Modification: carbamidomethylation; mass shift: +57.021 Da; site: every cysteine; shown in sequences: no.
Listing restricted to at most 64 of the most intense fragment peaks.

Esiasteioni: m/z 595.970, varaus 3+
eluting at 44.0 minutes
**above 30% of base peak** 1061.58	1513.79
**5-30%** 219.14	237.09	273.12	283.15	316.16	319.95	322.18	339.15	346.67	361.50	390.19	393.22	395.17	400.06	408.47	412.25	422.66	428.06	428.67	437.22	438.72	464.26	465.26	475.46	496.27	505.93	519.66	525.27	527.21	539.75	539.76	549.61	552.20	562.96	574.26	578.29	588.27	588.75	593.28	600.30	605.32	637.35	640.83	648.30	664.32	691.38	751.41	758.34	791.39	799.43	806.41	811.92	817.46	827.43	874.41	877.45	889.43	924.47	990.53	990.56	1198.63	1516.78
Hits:
1) NGTPFAHALADLNAAFR - 99%
Share of listed intensity explained: 49%; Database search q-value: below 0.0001; Protein: MCP-signal associated domain protein (CCNA_02976, A0A0H3CB44); Residues: 93-109; Species: Caulobacter vibrioides; Order not shown by the fragments: N1-T3, P4-A6, F16-R17
Assigned peaks: 322.18 is y2 +FR | 393.22 is y3 +A | 464.26 is y4 +A | 578.29 is y5 +N | 691.38 is y6 +L | 806.41 is y7 +D | 877.45 is y8 +A | 990.53 is y9 +L | 1061.58 is y10 +A | 1198.63 is y11 +H | 1513.79 is y14 +PFA | 273.12 is b3 +NGT | 588.27 is b6 +PFA | 827.43 is y16-18(2+) | 539.75 is b11-17(2+) | 316.16 is internal-PFA

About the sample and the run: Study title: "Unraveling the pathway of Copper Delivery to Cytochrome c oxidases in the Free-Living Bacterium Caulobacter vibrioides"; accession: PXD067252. The origin of the sample is Caulobacter vibrioides NA1000. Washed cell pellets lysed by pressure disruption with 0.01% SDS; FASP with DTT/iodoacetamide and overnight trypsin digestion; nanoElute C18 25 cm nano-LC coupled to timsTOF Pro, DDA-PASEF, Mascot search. Sample details: strain: NA1000; material: whole cells. The peptides come from proteins digested with trypsin. The instrument in this experiment was timsTOF Pro.